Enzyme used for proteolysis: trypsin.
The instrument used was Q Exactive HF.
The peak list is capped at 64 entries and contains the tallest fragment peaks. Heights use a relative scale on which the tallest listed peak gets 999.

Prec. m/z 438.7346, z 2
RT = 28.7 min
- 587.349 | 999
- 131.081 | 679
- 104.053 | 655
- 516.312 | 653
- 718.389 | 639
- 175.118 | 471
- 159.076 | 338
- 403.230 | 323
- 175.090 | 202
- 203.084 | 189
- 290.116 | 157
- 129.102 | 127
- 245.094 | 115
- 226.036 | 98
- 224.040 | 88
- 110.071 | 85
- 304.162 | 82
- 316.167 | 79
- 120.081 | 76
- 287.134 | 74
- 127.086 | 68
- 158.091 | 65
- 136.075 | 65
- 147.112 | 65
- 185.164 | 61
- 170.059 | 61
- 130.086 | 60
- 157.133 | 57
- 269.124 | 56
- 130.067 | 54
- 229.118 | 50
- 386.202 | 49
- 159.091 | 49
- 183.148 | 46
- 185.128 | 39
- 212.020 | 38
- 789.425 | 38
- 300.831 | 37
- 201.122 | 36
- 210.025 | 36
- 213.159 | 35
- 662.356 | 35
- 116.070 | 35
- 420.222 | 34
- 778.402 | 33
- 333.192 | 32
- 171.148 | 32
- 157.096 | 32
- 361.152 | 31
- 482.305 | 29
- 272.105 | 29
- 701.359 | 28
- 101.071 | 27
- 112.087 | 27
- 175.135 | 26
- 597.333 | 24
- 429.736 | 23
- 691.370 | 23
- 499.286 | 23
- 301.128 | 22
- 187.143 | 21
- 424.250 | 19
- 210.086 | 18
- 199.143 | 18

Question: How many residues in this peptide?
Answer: It has 8 residues.

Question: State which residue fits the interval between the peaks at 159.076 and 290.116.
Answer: Difference 131.040, in line with methionine (M) (residue mass 131.040).

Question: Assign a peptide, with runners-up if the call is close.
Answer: {"SAMALVER": "secure, 99%"}

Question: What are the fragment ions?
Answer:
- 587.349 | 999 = y5
- 131.081 | 679 = a2
- 104.053 | 655 = imm(M)
- 516.312 | 653 = y4
- 718.389 | 639 = y6
- 175.118 | 471 = y1
- 159.076 | 338 = b2
- 403.230 | 323 = y3
- 175.090 | 202 = int. AM-CO
- 203.084 | 189 = int. AM
- 290.116 | 157 = b3
- 129.102 | 127 = ?
- 245.094 | 115 = ?
- 226.036 | 98 = ?
- 224.040 | 88 = ?
- 110.071 | 85 = ?
- 304.162 | 82 = y2
- 316.167 | 79 = int. MAL
- 120.081 | 76 = ?
- 287.134 | 74 = y2-NH3
- 127.086 | 68 = ?
- 158.091 | 65 = y1-NH3
- 136.075 | 65 = ?
- 147.112 | 65 = ?
- 185.164 | 61 = int. LV-CO
- 170.059 | 61 = ?
- 130.086 | 60 = ?
- 157.133 | 57 = int. AL-CO
- 269.124 | 56 = ?
- 130.067 | 54 = ?
- 229.118 | 50 = int. VE
- 386.202 | 49 = y3-NH3
- 159.091 | 49 = ?
- 183.148 | 46 = ?
- 185.128 | 39 = int. AL
- 212.020 | 38 = ?
- 789.425 | 38 = y7
- 300.831 | 37 = ?
- 201.122 | 36 = int. VE-CO
- 210.025 | 36 = ?
- 213.159 | 35 = int. LV
- 662.356 | 35 = ?
- 116.070 | 35 = ?
- 420.222 | 34 = ?
- 778.402 | 33 = ?
- 333.192 | 32 = ?
- 171.148 | 32 = ?
- 157.096 | 32 = ?
- 361.152 | 31 = b4
- 482.305 | 29 = ?
- 272.105 | 29 = b3-H2O
- 701.359 | 28 = y6-NH3
- 101.071 | 27 = ?
- 112.087 | 27 = imm(R-NH3)
- 175.135 | 26 = ?
- 597.333 | 24 = ?
- 429.736 | 23 = ?
- 691.370 | 23 = ?
- 499.286 | 23 = y4-NH3
- 301.128 | 22 = ?
- 187.143 | 21 = ?
- 424.250 | 19 = ?
- 210.086 | 18 = ?
- 199.143 | 18 = ?